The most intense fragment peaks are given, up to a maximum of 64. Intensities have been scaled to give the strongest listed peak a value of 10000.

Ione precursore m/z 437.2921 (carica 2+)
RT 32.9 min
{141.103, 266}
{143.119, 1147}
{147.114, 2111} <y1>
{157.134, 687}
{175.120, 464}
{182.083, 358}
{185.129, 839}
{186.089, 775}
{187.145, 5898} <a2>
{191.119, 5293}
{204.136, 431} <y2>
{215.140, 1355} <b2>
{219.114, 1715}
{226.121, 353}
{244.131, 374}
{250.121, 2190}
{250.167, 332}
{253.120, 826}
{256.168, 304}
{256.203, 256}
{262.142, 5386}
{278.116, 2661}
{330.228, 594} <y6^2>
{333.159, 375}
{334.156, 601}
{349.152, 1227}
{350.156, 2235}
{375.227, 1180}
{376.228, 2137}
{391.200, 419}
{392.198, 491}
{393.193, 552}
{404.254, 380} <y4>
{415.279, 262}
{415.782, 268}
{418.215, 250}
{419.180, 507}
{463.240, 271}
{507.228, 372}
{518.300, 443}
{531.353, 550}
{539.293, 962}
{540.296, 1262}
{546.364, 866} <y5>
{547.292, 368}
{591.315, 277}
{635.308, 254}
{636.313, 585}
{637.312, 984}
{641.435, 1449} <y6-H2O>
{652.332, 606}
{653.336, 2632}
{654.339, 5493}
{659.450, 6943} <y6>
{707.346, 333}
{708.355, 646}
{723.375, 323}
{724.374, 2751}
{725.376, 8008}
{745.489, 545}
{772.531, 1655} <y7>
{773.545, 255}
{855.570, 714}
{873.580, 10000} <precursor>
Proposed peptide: TLLK(+14.02)LSGK, good
Mods: methylation on K4; Formula: C40H76N10O11; Calculated monoisotopic mass: 872.5695 Da; Precursor mass error: +0.2 ppm; Cleavages seen: 6 of 7; Source protein: Complement factor H-related protein 5 (CFHR5, Q9BXR6); Protein's organism: Homo sapiens; Stretches of unproven order: L5-S6

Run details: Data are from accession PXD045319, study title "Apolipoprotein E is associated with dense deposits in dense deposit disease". organism=Homo sapiens. Conditions of this sample: material: laser-microdissected glomeruli (FFPE kidney biopsy); clinical group: dense deposit disease. Enzymatic digestion was performed using trypsin.